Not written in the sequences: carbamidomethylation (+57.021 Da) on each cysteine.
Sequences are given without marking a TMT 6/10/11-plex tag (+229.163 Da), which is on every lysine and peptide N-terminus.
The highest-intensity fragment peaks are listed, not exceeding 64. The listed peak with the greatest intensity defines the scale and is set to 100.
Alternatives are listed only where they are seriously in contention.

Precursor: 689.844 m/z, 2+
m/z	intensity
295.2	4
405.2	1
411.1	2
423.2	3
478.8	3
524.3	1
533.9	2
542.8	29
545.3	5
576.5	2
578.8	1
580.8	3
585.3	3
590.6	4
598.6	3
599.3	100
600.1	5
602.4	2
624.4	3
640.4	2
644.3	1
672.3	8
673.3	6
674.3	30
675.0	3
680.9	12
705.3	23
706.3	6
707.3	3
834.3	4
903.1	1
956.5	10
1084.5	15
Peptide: WEEPGQQLY
Estimated confidence: secure, 99%
Chemical formula: C61[13C]4H92N13[15N]O19
Calculated monoisotopic mass: 1377.6768 Da
Intensity explained: 37%
Cleavages seen: 4 of 8
From protein: Complement C3 (C3, P01026)
Residues: 1220-1228
Protein's organism: Rattus norvegicus
Neutral mass: 1377.673 Da
Peptide ends: one end was not made by the enzyme
Peak annotations:
295.2,y2
423.2,y3
705.3,y6
834.3,y7
545.3,b2
674.3,b3
956.5,b6
1084.5,b7
405.2,y3-H2O
680.9,p-H2O 2+
706.3,y6 iso1

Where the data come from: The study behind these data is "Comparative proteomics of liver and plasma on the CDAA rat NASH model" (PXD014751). Sample organism: Rattus norvegicus. Liver homogenised, or plasma depleted of six abundant proteins; SDS denaturation, TCEP/iodoacetamide, acetone precipitation, trypsin/LysC digest, TMT labelling, high-pH reversed-phase fractionation into 8 fractions; nanoLC C18 75 cm, Orbitrap Fusion Lumos SPS-MS3. The sample: strain: Han Wistar (RjHan:WI); time: 12 weeks on diet; diet: CDAA and CSAA animals mixed in one TMT plex. The peptides come from proteins digested with trypsin. Measured on Orbitrap Fusion Lumos (CID). Fragments were measured at unit resolution, so match them within 0.5 m/z.